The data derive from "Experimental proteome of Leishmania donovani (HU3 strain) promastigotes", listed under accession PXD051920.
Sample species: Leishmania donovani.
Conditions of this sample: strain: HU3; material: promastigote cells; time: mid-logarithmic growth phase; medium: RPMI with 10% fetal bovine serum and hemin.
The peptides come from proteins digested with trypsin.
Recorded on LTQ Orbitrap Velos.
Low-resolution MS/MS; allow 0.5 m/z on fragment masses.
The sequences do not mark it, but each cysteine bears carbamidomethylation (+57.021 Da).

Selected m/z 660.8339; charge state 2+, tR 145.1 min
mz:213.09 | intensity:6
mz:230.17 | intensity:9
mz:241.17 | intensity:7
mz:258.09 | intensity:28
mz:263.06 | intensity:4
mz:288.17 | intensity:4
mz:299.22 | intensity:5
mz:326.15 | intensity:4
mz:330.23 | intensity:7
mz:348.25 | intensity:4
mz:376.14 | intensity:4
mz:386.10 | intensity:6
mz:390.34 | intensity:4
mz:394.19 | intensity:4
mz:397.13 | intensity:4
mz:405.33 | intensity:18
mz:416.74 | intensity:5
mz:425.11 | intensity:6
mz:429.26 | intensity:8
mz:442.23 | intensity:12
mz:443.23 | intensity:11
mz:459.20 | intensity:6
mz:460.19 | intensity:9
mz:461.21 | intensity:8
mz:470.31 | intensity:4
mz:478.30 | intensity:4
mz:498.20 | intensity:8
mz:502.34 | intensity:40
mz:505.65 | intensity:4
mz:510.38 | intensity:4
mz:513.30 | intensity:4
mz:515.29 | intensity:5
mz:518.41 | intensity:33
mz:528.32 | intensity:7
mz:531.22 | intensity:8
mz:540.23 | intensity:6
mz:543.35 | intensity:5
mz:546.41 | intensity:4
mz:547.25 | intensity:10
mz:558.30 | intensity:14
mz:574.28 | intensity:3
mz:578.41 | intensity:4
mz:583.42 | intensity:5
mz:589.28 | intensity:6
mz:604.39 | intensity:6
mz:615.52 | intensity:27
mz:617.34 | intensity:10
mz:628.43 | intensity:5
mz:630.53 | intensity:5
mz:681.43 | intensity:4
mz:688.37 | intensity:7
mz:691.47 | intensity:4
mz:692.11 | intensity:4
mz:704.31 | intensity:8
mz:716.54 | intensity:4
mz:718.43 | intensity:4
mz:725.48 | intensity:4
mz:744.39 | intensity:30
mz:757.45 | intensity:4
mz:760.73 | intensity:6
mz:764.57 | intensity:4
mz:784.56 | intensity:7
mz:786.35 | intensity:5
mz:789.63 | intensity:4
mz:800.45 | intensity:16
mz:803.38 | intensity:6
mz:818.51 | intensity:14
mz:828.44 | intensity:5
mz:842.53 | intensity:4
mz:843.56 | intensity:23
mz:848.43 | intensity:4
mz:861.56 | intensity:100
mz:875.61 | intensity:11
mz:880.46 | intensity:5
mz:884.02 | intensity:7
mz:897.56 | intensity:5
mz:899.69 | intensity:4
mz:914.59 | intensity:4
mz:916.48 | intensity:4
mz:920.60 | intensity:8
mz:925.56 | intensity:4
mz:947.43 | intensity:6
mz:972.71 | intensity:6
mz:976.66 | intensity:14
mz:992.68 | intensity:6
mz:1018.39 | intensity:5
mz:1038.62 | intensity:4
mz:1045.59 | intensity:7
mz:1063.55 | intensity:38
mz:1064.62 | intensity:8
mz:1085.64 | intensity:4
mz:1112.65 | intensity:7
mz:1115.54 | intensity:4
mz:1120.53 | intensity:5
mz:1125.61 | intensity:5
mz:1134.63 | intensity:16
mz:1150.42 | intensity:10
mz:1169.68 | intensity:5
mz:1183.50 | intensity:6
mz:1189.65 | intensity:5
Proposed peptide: WASDPFVLTER
Confidence in the match: 99%
PTMs: none; Theoretical neutral mass: 1319.6510 Da; Matched intensity: 39%; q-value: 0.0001
Marked peaks:
y3	405.33
y4	518.41
y5	617.34
y7	861.56
y8	976.66
y9	1063.55
y10	1134.63
b2	258.09
b4	460.19
b6	704.31
b7	803.38
b8	916.48
y7-18	843.56
y9-18	1045.59
b4-18	442.23
a2	230.17
y9 iso1	1064.62